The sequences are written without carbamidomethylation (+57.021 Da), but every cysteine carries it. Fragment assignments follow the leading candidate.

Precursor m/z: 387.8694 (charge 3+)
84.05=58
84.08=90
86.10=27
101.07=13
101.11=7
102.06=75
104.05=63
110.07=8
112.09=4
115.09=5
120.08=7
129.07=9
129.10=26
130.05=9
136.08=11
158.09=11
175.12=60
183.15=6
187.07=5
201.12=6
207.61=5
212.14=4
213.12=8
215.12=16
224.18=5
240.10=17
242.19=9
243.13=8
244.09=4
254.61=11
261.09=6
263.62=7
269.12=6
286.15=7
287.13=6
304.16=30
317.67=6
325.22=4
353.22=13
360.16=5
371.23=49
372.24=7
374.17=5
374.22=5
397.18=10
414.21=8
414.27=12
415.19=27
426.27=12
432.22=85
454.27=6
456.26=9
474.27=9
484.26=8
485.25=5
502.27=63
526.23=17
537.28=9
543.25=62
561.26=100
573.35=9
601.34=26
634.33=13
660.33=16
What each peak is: {"175.12": "y1", "304.16": "y2", "432.22": "y3", "561.26": "y4", "660.33": "y5", "242.19": "b2", "371.23": "b3", "502.27": "b4", "601.34": "b5", "158.09": "y1-NH3", "286.15": "y2-H2O", "287.13": "y2-NH3", "414.21": "y3-H2O", "415.19": "y3-NH3", "207.61": "y3-H2O++", "543.25": "y4-H2O", "224.18": "b2-H2O", "353.22": "b3-H2O", "484.26": "b4-H2O", "485.25": "b4-NH3", "101.11": "a1", "474.27": "a4", "573.35": "a5", "243.13": "int LE", "261.09": "int EM", "360.16": "int EMV", "374.17": "int LEM", "84.05": "imm. E-H2O", "84.08": "imm. K-NH3", "86.10": "imm. L/I", "101.07": "imm. Q", "102.06": "imm. E", "104.05": "imm. M", "112.09": "imm. R-NH3", "372.24": "b3 13C"}
Call: KLEMVEQER
P(correct): 99%
Not ruled out: nothing close
Modified residues: none
Calculated mass: 1160.5860 Da
Bonds covered: 7 of 8
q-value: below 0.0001
Protein match: tRNA uridine 5-carboxymethylaminomethyl modification enzyme MnmG (mnmG, Q7NA86)
Precursor neutral mass: 1160.586 Da

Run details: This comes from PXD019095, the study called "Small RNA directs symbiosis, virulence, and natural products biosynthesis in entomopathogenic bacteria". The origin of the sample is Photorhabdus laumondii. The protease used was trypsin. Instrument = Q Exactive.